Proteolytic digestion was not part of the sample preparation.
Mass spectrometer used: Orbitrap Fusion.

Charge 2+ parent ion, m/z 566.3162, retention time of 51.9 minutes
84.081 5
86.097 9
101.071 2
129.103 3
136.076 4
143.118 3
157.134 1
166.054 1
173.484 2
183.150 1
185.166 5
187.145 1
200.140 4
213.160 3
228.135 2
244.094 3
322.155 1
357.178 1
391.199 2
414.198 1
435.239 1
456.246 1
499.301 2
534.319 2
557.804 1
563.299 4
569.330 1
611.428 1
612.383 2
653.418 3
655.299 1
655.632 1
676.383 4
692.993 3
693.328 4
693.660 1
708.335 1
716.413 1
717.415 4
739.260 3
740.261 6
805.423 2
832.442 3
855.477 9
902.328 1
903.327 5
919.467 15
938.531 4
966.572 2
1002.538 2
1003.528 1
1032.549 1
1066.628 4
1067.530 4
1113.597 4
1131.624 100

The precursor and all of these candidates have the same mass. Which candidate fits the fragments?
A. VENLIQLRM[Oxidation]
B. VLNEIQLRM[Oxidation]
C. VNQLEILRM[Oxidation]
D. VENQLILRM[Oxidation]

B, which is VLNEIQLRM[Oxidation]. Matching the b and y ions to the spectrum gives 9 for A, 12 for B, 5 for C and 5 for D.

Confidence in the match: 99%
Fragment annotation: 1131.62: p+; 919.47: y7+; 86.10: imm. L/I; 185.17: a2+; 563.30: y4+; 676.38: y5+; 213.16: b2+; 612.38: y5-CH4SO+; 805.42: y6+; 966.57: b8+; 499.30: y4-CH4SO+; 101.07: imm. Q; 456.25: b4+; 166.05: y1+; 322.16: y2+; 557.80: p-NH3++; 357.18: int LNE; 569.33: b5+; 435.24: y3+; 1032.55: y8+